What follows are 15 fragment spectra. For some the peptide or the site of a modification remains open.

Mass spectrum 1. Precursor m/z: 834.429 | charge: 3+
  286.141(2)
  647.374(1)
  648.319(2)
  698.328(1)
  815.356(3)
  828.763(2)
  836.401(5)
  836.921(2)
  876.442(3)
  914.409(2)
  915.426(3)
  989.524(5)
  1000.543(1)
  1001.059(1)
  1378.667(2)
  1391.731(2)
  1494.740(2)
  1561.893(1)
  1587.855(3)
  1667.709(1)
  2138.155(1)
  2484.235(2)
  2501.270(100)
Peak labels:
647.374 → y5
876.442 → y7 +ND
989.524 → y8 +L
1391.731 → y12
1587.855 → y14 +PV
1000.543 → y18^2
815.356 → b7
914.409 → b8 +V
698.328 → b13-18^2
1494.740 → b14-18
828.763 → p-17^3
2501.270 → p
Likeliest peptide: GC(cam)FHAEIVPVTTTVLNDK(lac)GDKK
Probability: 20%
Alternative assignments: GC(cam)FHAEIVPVTTTVLNDKGDK(lac)K, probability 20%
Too few site-determining ions to place the modification firmly.

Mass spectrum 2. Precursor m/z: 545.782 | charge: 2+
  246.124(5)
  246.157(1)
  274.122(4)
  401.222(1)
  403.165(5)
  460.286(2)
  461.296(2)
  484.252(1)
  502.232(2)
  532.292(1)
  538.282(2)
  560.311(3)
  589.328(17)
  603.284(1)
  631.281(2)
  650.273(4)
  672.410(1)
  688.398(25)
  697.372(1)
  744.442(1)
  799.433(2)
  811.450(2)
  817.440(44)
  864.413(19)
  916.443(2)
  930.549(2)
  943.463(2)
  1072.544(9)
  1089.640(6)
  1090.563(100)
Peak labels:
246.157 → y2 +AR
460.286 → y3 +K(hib)
589.328 → y4 +E
688.398 → y5 +V
817.440 → y6 +E
274.122 → b2 +C(cam)L
403.165 → b3 +E
502.232 → b4 +V
631.281 → b5 +E
916.443 → b7 +K(hib)A
799.433 → y6-18
246.124 → a2
603.284 → a5
Likeliest peptide: C(cam)LEVEK(hib)AR
Probability: 90%
Alternative assignments: none
PTMs: carbamidomethylation on C1 and hydroxyisobutyrylation on K6; Bond coverage: 6 of 7

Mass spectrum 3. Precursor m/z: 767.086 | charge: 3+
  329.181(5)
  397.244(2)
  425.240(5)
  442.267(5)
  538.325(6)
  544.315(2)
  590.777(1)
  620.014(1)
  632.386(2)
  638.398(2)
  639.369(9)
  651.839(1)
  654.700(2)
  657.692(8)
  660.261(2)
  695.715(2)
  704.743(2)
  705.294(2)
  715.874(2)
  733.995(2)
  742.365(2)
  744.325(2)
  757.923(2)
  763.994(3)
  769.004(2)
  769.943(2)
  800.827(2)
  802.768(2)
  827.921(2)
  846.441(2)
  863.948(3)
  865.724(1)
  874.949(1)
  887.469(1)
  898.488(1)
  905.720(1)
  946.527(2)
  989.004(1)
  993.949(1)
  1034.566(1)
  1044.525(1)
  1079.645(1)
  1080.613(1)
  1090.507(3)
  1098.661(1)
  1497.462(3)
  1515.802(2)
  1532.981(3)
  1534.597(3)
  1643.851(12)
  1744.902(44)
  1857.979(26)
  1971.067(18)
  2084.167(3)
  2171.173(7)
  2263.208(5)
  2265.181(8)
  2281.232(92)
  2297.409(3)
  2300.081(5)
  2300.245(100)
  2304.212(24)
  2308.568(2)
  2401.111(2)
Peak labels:
1515.802 → y12
1643.851 → y13 +Q
1744.902 → y14 +T
1857.979 → y15 +L
1971.067 → y16 +L
657.692 → y16^3
2084.167 → y17 +L
2171.173 → y18 +S
329.181 → b3 +QSL
442.267 → b4 +L
863.948 → y14-18^2
425.240 → b4-17
538.325 → b5-17
639.369 → b6-17
1079.645 → b9-18
632.386 → b11-18^2
Likeliest peptide: QSLLLTQK(hib)VIAHNQYQNSK
Probability: 35%
Alternative assignments: none

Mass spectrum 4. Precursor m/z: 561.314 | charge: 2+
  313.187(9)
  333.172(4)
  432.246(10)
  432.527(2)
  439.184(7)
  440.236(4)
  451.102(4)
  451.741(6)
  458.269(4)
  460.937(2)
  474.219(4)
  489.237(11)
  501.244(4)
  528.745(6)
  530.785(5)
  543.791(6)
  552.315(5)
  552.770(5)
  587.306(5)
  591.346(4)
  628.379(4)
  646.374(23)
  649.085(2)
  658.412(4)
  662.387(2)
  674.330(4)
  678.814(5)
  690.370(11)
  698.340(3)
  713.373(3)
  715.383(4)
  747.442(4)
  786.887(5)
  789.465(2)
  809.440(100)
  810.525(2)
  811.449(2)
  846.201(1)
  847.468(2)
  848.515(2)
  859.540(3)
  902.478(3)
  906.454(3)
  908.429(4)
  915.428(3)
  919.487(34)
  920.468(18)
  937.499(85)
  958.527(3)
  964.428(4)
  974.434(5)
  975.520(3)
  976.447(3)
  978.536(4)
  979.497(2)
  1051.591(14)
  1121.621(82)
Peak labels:
333.172 → y3 +GEK
432.246 → y4 +V
646.374 → y5 +K(hib)
809.440 → y6 +Y
937.499 → y7 +Q
313.187 → b3 +ALQ
690.370 → b5 +YK(hib)
789.465 → b6 +V
975.520 → b8 +GE
919.487 → y7-18
920.468 → y7-17
662.387 → a5
552.315 → p-18^2
1121.621 → p
Likeliest peptide: ALQYK(hib)VGEK
Probability: 90%
Alternative assignments: none
PTMs: hydroxyisobutyrylation on K5; Bond coverage: 6 of 8

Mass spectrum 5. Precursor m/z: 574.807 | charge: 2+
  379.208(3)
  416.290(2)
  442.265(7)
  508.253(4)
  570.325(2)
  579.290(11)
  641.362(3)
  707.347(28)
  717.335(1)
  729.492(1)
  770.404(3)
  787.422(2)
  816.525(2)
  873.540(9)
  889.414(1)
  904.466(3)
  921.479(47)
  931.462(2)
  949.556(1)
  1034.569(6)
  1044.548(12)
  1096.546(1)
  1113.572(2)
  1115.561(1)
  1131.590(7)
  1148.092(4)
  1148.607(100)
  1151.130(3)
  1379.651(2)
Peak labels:
379.208 → y3 +FGR
508.253 → y4 +E
579.290 → y5 +A
707.347 → y6 +Q
921.479 → y7 +K(hib)
1034.569 → y8 +I
442.265 → b3 +NIK(hib)
570.325 → b4 +Q
641.362 → b5 +A
770.404 → b6 +E
1148.607 → p
Likeliest peptide: NIK(hib)QAEFGR
Probability: 90%
Alternative assignments: none
PTMs: hydroxyisobutyrylation on K3; Bond coverage: 6 of 8

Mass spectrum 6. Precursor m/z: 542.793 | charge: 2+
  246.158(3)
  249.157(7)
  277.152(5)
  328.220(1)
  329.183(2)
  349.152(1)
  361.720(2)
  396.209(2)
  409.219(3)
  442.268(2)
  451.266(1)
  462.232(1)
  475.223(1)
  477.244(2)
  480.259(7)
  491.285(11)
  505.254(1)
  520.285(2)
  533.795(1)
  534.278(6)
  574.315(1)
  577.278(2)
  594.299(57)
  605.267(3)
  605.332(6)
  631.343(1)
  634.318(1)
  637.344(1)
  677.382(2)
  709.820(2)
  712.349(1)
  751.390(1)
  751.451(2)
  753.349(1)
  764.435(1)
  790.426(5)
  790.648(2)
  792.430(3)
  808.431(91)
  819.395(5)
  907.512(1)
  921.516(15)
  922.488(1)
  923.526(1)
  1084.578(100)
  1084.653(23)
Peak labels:
246.158 → y2 +AR
409.219 → y3 +Y
480.259 → y4 +A
594.299 → y5 +N
808.431 → y6 +K(hib)
921.516 → y7 +L
277.152 → b2 +YL
491.285 → b3 +K(hib)
605.332 → b4 +N
577.278 → y5-17
396.209 → y6-17^2
249.157 → a2
533.795 → p-18^2
534.278 → p-17^2
1084.578 → p
329.183 → internal K(hib)N
349.152 → internal NAY
442.268 → internal LK(hib)N
Likeliest peptide: YLK(hib)NAYAR
Probability: 90%
Alternative assignments: none
PTMs: hydroxyisobutyrylation on K3; Bond coverage: 6 of 7

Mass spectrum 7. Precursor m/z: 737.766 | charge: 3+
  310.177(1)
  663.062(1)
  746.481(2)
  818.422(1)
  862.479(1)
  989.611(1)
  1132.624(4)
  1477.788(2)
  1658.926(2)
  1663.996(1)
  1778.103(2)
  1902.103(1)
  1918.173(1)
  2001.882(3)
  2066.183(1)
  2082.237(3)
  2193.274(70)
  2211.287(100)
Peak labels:
310.177 → y2 +YK
746.481 → y6
989.611 → y8 +DK
1663.996 → y13
2082.237 → y17
1902.103 → b16
1658.926 → b14-17
2211.287 → p
Likeliest peptide: EPAHLLSLFK(hib)DKPLIIYK
Probability: 35%
Alternative assignments: none

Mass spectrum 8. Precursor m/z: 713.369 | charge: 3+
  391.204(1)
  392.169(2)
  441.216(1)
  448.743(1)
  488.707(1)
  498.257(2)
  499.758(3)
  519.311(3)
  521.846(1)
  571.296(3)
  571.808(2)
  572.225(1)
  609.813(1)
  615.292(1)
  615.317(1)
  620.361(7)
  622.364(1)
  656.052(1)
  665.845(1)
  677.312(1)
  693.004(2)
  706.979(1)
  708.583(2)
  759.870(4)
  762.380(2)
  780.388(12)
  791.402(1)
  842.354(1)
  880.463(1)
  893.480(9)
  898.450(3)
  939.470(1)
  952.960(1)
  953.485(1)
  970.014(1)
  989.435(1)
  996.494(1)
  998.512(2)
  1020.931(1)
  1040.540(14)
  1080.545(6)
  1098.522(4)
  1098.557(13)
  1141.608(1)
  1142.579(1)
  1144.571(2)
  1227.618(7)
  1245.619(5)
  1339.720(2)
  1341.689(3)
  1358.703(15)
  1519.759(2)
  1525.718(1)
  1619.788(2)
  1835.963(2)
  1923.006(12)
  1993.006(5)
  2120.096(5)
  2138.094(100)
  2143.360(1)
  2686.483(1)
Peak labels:
519.311 → y4
620.361 → y5 +T
780.388 → y6 +C(cam)
893.480 → y7 +I
1040.540 → y8 +F
1141.608 → y9 +T
571.296 → y9^2
1835.963 → y16
1923.006 → y17 +S
898.450 → b9
1098.557 → b11 +VT
1245.619 → b12 +F
1358.703 → b13 +I
759.870 → b14^2 +C(cam)
1619.788 → b15 +T
996.494 → b18^2 +AK(hib)S
762.380 → y6-18
953.485 → y17-17^2
441.216 → b9-17^2
1080.545 → b11-18
1227.618 → b12-18
1341.689 → b13-17
2138.094 → p
Likeliest peptide: SQSVRPGADVTFIC(cam)TAK(hib)SK
Probability: 90%
Alternative assignments: none
PTMs: carbamidomethylation on C14 and hydroxyisobutyrylation on K17; Bond coverage: 10 of 18

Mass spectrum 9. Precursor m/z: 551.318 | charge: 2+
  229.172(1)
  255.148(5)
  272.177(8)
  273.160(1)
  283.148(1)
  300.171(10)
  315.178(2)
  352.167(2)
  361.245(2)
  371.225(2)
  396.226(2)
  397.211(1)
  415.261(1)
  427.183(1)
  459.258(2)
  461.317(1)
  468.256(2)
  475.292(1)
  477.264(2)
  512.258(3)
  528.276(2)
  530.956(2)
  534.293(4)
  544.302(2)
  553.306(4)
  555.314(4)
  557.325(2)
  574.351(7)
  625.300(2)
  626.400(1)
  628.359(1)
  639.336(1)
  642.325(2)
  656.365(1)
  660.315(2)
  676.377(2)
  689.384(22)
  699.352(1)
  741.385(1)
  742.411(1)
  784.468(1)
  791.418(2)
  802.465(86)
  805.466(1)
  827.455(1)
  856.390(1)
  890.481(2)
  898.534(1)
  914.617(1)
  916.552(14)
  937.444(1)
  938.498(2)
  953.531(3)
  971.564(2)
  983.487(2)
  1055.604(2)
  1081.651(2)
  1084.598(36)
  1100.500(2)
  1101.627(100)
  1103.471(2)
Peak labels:
361.245 → y2 +K(hib)K
574.351 → y4 +NV
689.384 → y5 +D
802.465 → y6 +L
300.171 → b2 +WL
528.276 → b4 +LD
642.325 → b5 +N
741.385 → b6 +V
557.325 → y4-17
784.468 → y6-18
898.534 → y7-17
625.300 → b5-17
938.498 → b7-17
272.177 → a2
1101.627 → p
Likeliest peptide: WLLDNVK(hib)K
Probability: 85%
Alternative assignments: none
PTMs: hydroxyisobutyrylation on K7; Bond coverage: 5 of 7

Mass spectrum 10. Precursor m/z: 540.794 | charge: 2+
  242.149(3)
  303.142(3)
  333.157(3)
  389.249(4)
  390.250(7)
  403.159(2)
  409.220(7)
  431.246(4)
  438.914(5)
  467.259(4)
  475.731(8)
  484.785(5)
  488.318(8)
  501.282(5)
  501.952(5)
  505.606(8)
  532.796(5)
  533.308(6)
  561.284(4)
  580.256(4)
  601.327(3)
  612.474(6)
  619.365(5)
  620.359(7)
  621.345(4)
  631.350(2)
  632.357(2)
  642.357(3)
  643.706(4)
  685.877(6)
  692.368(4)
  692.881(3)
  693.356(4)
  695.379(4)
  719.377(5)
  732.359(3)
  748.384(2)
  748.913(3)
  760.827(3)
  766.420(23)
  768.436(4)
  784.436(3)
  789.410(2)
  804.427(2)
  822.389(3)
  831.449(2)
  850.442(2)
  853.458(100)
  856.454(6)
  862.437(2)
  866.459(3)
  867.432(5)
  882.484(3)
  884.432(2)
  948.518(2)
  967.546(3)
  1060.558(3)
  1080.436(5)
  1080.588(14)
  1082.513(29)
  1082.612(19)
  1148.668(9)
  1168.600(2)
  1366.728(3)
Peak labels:
389.249 → y2 +K(hib)R
488.318 → y3 +V
766.420 → y5 +FM
853.458 → y6 +S
1080.588 → p
Likeliest peptide: NISFMVK(hib)R
Probability: 90%
Alternative assignments: none
PTMs: hydroxyisobutyrylation on K7; Bond coverage: 4 of 7

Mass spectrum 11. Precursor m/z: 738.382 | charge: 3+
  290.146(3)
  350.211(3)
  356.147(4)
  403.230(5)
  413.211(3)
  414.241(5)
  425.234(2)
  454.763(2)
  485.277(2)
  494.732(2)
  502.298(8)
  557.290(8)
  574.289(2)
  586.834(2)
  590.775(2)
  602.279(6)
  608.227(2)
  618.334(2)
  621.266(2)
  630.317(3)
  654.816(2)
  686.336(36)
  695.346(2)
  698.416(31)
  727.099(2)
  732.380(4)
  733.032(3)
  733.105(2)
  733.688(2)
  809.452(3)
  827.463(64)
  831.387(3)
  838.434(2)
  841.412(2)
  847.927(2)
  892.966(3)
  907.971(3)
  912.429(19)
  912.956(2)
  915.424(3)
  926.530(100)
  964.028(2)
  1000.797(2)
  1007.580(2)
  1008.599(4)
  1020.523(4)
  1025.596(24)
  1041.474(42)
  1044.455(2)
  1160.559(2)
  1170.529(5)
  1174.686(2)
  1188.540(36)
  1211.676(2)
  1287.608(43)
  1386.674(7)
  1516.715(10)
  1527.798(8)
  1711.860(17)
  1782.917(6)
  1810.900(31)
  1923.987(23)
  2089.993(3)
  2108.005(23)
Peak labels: none
Likeliest peptide: unidentified

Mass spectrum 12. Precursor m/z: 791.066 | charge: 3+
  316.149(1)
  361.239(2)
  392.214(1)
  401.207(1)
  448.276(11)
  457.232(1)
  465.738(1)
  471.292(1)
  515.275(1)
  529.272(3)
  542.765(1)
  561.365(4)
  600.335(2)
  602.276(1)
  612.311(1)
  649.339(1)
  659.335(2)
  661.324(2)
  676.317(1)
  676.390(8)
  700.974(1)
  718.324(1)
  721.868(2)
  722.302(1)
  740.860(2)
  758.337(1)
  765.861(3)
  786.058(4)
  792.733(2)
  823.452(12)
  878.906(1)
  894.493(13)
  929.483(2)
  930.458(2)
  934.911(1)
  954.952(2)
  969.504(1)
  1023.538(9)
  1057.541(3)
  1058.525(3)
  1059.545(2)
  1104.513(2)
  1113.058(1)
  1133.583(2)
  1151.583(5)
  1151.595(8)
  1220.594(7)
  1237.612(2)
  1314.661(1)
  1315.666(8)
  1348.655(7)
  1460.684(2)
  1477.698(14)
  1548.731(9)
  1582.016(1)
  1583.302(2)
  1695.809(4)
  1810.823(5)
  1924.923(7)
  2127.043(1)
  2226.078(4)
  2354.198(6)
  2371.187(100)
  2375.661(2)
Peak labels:
361.239 → y2 +K(hib)K
448.276 → y3 +S
561.365 → y4 +I
676.390 → y5 +D
823.452 → y6 +F
894.493 → y7 +A
1023.538 → y8 +E
1151.595 → y9 +Q
1314.661 → y10 +Y
721.868 → y12^2 +GA
471.292 → b4
600.335 → b5 +E
401.207 → b7^2 +NS
929.483 → b8 +Q
1057.541 → b10 +GA
529.272 → b10^2
1220.594 → b11 +Y
1348.655 → b12 +Q
1477.698 → b13 +E
1548.731 → b14 +A
1695.809 → b15 +F
1810.823 → b16 +D
1113.058 → b19^2 +ISK(hib)
1133.583 → y9-18
2226.078 → y19-17
602.276 → b11-17^2
1460.684 → b13-17
765.861 → b14-18^2
1104.513 → b19-17^2
2371.187 → p
316.149 → internal DIS
Likeliest peptide: KQTIENSQGAYQEAFDISK(hib)K
Probability: 90%
Alternative assignments: none
PTMs: hydroxyisobutyrylation on K19; Bond coverage: 14 of 19

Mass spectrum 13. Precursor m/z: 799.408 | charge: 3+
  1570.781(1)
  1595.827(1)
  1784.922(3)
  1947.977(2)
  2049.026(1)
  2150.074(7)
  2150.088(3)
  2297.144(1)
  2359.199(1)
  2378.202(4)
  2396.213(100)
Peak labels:
1570.781 → y13
1784.922 → y14 +K(hib)
1947.977 → y15 +Y
2049.026 → y16 +T
2150.074 → y17 +T
2297.144 → y18 +F
2396.213 → p
Likeliest peptide: VFTTYK(hib)LMHTHQTVDFVSR
Probability: 35%
Alternative assignments: none

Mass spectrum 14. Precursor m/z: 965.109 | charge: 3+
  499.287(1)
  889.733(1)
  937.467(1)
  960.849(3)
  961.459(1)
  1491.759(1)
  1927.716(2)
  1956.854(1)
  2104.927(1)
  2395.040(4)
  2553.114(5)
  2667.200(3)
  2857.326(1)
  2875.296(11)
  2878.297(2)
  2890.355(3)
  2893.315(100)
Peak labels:
1956.854 → y15
2395.040 → y19
2553.114 → y21 +GT
499.287 → b5
937.467 → b9
2893.315 → p
Likeliest peptide: QVIGTGSFFPK(hib)GEDFYC(cam)VTC(cam)HETK
Probability: 30%
Alternative assignments: none

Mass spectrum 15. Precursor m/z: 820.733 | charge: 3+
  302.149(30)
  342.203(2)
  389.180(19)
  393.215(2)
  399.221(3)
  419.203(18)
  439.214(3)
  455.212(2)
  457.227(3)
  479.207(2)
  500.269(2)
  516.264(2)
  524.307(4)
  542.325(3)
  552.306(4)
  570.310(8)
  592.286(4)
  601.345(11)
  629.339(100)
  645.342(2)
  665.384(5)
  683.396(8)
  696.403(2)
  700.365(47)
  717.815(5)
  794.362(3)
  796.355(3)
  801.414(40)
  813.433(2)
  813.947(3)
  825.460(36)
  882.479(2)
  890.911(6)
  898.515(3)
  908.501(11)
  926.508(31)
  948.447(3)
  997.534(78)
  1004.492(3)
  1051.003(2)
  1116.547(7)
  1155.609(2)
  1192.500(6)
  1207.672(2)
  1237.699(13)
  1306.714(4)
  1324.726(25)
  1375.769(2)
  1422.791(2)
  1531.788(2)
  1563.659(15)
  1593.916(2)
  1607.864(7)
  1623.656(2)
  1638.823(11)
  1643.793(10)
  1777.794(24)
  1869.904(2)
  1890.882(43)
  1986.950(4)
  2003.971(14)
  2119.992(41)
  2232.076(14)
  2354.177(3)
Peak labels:
479.207 → y4
592.286 → y5 +L
794.362 → y7 +MA
1192.500 → y10 +HTC(cam)
717.815 → y12^2 +EL
1563.659 → y13 +E
1777.794 → y14 +K(hib)
1890.882 → y15 +L
2003.971 → y16 +I
2232.076 → y18 +LD
1116.547 → y18^2
342.203 → b3 +EVL
457.227 → b4 +D
570.310 → b5 +I
683.396 → b6 +L
1155.609 → b9 +K(hib)EE
1986.950 → y16-17
1051.003 → y17-18^2
439.214 → b4-18
552.306 → b5-18
665.384 → b6-18
Likeliest peptide: EVLDILK(hib)EELHTC(cam)MALSGC(cam)R
Probability: 90%
Alternative assignments: none
PTMs: hydroxyisobutyrylation on K7, carbamidomethylation on C13 and carbamidomethylation on C19; Bond coverage: 12 of 19

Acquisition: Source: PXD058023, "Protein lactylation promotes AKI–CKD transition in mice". The sample material stems from Mus musculus. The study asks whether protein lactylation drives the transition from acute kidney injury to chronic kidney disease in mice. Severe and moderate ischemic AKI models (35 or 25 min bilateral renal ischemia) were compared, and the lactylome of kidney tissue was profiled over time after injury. Protein cleavage by trypsin. Measurements were performed with timsTOF Pro as the instrument. The software merged each recognised isotope cluster into one peak at charge 1.